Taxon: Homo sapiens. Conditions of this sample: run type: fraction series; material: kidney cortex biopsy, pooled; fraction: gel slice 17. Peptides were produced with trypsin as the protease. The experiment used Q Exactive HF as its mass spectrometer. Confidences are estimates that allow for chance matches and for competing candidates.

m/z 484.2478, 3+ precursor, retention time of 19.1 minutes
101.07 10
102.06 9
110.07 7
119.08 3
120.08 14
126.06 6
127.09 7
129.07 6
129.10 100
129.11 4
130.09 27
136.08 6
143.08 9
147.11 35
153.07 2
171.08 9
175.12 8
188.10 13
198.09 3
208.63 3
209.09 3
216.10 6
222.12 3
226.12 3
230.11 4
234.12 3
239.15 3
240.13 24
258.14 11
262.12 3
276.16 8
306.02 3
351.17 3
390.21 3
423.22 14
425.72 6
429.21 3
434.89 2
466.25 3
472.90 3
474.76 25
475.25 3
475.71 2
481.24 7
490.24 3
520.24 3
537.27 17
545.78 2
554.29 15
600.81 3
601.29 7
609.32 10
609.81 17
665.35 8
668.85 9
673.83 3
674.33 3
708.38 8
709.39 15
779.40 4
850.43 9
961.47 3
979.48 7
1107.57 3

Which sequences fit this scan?
NTQKEANKNFEK
Estimated probability: 0.99

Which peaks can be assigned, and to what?
y1 147.11
y2 276.16
y3 423.22
y4 537.27
y6 779.40
y6++ 390.21
y7 850.43
y7++ 425.72
y8 979.48
y8++ 490.24
y9 1107.57
y9++ 554.29
y11++ 668.85
b2 216.10
b5 601.29
y1-H2O 129.10
y1-NH3 130.09
y2-H2O 258.14
y4-NH3 520.24
y8-H2O 961.47
y8-H2O++ 481.24
y9-NH3++ 545.78
y10-H2O++ 609.32
y10-NH3++ 609.81
b2-H2O 198.09
a2 188.10
TQ internal 230.11
NF-CO internal 234.12
NF internal 262.12
imm Q 101.07
imm E 102.06
imm F 120.08

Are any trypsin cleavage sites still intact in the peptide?
2 left uncut: after K4 and K8.

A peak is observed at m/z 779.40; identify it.
m/z 779.40 is y6: the last 6 residues (NKNFEK), charge 1+.